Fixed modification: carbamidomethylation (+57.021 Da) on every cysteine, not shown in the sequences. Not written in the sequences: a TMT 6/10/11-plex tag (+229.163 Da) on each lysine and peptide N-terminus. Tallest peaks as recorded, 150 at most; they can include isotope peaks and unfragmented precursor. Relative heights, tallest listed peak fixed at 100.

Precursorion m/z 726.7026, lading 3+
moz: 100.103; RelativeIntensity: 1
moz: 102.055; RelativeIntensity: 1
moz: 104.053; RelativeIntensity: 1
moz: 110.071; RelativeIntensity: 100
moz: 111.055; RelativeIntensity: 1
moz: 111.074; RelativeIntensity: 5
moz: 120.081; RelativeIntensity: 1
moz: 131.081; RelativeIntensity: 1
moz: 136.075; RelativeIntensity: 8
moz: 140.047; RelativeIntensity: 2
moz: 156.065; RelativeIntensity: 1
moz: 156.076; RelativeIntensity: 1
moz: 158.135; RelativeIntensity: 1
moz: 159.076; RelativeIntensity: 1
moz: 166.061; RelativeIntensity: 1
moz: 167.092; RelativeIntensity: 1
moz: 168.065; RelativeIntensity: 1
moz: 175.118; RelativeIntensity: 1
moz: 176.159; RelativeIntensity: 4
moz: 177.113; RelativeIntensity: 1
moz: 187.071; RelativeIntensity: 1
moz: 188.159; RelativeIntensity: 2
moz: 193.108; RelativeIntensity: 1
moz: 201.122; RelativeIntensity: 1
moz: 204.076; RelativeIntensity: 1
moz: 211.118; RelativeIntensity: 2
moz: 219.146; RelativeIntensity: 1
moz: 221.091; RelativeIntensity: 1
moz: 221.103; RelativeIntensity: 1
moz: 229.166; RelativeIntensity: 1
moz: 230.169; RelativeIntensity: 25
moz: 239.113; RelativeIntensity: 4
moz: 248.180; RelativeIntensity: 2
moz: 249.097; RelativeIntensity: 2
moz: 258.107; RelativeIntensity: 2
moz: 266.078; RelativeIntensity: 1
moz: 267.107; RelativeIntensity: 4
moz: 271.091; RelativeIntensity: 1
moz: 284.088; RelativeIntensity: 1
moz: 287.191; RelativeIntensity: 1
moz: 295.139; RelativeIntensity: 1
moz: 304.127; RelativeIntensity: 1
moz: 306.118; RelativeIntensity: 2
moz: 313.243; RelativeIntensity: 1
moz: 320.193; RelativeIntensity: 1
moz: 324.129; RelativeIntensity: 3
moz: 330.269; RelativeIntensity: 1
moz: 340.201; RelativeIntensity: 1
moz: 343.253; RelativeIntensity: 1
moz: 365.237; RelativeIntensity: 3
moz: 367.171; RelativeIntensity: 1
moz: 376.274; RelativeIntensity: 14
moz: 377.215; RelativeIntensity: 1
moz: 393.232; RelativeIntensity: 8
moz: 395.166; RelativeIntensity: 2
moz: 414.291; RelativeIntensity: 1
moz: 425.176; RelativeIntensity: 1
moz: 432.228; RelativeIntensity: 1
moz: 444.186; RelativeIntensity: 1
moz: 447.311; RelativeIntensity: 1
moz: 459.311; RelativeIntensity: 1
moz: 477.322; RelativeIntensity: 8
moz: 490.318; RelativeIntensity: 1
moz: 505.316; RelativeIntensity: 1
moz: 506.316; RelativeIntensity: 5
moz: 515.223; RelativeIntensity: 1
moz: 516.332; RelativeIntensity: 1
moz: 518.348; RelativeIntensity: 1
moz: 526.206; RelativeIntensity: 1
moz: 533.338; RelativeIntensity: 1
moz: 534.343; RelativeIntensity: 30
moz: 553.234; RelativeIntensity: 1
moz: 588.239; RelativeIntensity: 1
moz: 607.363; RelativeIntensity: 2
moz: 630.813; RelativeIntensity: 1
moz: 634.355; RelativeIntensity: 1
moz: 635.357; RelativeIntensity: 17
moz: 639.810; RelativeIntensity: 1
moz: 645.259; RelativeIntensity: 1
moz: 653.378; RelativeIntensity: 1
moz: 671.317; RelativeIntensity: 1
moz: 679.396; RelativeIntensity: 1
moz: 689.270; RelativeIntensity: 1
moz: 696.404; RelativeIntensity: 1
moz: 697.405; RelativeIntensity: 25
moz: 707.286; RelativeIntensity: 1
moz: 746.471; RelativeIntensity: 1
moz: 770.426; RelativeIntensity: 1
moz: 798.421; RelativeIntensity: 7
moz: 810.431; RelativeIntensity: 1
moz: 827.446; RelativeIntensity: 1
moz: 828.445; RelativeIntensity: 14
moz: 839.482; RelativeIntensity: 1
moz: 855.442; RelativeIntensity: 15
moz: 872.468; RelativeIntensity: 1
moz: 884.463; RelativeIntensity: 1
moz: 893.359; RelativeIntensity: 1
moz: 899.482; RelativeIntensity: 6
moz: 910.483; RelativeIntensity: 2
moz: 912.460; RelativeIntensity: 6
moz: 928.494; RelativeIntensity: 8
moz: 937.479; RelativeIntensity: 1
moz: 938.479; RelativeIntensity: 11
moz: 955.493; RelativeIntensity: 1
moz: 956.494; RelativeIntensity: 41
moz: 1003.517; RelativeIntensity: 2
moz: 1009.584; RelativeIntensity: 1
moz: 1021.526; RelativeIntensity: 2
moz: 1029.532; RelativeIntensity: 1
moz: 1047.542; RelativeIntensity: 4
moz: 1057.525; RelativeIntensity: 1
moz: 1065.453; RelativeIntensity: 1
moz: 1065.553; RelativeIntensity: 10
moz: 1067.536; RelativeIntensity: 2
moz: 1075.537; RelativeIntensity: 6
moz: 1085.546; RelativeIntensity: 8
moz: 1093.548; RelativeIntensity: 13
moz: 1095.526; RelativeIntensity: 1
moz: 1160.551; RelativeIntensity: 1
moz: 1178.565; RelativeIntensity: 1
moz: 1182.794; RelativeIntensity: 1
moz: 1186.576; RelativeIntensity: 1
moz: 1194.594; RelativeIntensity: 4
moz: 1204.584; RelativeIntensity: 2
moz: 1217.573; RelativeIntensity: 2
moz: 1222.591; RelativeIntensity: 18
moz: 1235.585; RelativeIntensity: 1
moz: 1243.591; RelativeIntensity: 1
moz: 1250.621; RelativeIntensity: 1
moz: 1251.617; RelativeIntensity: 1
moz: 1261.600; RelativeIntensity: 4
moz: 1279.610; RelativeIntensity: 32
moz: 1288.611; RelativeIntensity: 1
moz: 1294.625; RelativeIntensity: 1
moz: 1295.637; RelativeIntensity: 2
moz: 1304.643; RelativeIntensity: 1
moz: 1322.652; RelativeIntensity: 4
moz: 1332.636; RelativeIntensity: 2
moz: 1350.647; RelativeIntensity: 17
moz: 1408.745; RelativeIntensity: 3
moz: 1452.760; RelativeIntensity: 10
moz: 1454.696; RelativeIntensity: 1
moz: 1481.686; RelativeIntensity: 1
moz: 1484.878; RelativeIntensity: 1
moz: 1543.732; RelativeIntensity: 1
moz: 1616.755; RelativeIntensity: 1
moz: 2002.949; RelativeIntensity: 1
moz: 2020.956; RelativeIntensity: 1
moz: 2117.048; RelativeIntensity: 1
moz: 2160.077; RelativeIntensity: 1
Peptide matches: {"YLEYGTHEGAMYGTK": "confident"}
Elemental formula: C93[13C]8H150N20[15N]2O29S; Calculated mass: 2177.0869 Da; Mass error: -0.4 ppm; Matched intensity: 84%; Cleavages seen: 14 of 14; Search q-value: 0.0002; Neutral mass: 2177.086 Da; Stretches of unproven order: none
Fragment ions:
  110.071 Imm-H
  956.494 b6
  1279.610 b9
  534.343 y3
  697.405 y4
  230.169 intact tag
  1222.591 b8
  1350.647 b10
  635.357 b3
  855.442 b5
  828.445 y5
  376.274 y1
  1093.548 b7
  938.479 b6-H2O
  1065.553 a7
  1085.546 y8
  136.075 Imm-Y
  477.322 y2
  928.494 a6
  393.232 b1
  798.421 b4
  1075.537 b7-H2O
  899.482 y6
  111.074 Imm-H 13C
  506.316 b2
  267.107 int(HE)
  1322.652 a10
  239.113 int(TH)
  1194.594 a8
  1261.600 b9-H2O
  365.237 a1
  324.129 int(HEG)
  249.097 int(HE-H2O)
  306.118 int(HEG-H2O)
  1067.536 y8-H2O
  211.118 int(TH-CO)
  258.107 int(EGA)
  607.363 a3
  1204.584 b8-H2O
  395.166 int(HEGA)
  1332.636 b10-H2O
  1481.686 b11
  516.332 y3-H2O
  104.053 Imm-M
  770.426 a4
  102.055 Imm-E
  187.071 int(EG)
  221.103 int(TH-H2O)
  425.176 int(GTHE)
  679.396 y4-H2O
  827.446 a5
  131.081 int(GT-CO)
  159.076 int(GT)
  459.311 y2-H2O
  221.091 int(YG)
  810.431 y5-H2O
  1543.732 y12
  1251.617 a9
  340.201 y4-H2O^2

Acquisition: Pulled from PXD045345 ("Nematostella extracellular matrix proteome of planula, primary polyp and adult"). Sampled organism(s): Nematostella vectensis. The digesting enzyme was trypsin. Instrument used: Q Exactive.